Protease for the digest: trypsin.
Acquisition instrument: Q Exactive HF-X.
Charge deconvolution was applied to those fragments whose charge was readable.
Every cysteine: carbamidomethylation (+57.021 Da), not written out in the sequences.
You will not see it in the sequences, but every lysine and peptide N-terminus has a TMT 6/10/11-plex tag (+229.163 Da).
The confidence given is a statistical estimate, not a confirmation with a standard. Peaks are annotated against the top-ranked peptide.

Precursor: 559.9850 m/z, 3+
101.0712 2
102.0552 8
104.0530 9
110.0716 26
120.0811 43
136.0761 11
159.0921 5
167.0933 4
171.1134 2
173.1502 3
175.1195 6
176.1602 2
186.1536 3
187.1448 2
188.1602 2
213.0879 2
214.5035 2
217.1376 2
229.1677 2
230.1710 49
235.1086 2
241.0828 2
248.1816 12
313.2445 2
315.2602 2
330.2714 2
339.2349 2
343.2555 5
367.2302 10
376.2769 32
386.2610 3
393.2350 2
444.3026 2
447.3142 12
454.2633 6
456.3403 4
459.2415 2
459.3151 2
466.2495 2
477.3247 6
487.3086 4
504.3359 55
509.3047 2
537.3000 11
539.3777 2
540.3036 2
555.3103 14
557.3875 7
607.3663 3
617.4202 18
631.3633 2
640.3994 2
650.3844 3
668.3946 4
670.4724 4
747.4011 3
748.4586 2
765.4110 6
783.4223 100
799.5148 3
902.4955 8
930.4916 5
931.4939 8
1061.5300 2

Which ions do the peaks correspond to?
376.2769 is y1 +K, 447.3142 is y2 +A, 504.3359 is y3 +G, 617.4202 is y4 +L, 748.4586 is y5 +M, 367.2302 is b1 +H, 454.2633 is b2 +S, 555.3103 is b3 +T, 668.3946 is b4 +L, 783.4223 is b5 +D, 930.4916 is b6 +F, 1061.5300 is b7 +M, 487.3086 is y3-NH3, 537.3000 is b3-H2O, 650.3844 is b4-H2O, 765.4110 is b5-H2O, 339.2349 is a1, 640.3994 is a4, 902.4955 is a6, 171.1134 is int(LG), 104.0530 is imm M, 110.0716 is imm H, 120.0811 is imm F, 230.1710 is cleaved tag

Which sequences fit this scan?
HSTLDFMLGAK
Est. probability: 0.99